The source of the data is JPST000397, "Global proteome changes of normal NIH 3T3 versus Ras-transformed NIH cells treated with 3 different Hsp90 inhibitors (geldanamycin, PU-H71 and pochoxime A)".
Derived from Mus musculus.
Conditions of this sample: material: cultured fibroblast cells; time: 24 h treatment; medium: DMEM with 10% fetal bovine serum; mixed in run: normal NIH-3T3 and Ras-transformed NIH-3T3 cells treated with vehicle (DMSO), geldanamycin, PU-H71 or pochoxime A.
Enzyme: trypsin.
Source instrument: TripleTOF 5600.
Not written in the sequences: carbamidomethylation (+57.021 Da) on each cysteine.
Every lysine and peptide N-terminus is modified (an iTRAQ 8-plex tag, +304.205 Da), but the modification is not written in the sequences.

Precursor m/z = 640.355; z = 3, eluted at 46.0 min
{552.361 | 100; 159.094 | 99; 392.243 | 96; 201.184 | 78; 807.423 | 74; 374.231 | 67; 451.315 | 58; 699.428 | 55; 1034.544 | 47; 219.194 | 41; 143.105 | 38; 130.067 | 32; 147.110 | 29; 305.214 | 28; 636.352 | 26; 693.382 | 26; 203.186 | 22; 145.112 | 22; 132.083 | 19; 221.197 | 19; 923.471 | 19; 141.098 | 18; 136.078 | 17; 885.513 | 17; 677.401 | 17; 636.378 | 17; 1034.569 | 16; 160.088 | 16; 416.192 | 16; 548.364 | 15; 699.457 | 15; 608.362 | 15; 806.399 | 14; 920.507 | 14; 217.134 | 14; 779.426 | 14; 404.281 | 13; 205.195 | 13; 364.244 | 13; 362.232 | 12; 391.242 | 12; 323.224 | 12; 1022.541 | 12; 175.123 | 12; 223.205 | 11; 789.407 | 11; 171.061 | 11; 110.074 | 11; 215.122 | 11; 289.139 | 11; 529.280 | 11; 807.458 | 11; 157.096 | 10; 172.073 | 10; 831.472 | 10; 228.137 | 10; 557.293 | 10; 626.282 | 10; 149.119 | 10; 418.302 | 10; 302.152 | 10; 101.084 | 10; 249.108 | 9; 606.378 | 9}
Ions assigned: 451.32 y1 | 552.36 y2 | 699.43 y3 | 885.51 y4 | 392.24 b1 | 693.38 b4 | 807.42 b5 | 920.51 b6 | 1034.54 b7 | 789.41 b5-H2O | 364.24 a1 | 608.36 a3 | 779.43 a5 | 416.19 internal-PFGN | 159.09 Imm-W
Possible sequences: {"SPFGNLNWFTK": "confident, 99%"}
PTMs: only the fixed ones
Chemical formula: C77[13C]14H135N21[15N]2O22
Cleavages seen: 8 of 10
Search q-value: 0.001
Protein: Anoctamin-6 (Ano6, Q6P9J9)
Taxon: Mus musculus
Observed mass: 1918.043 Da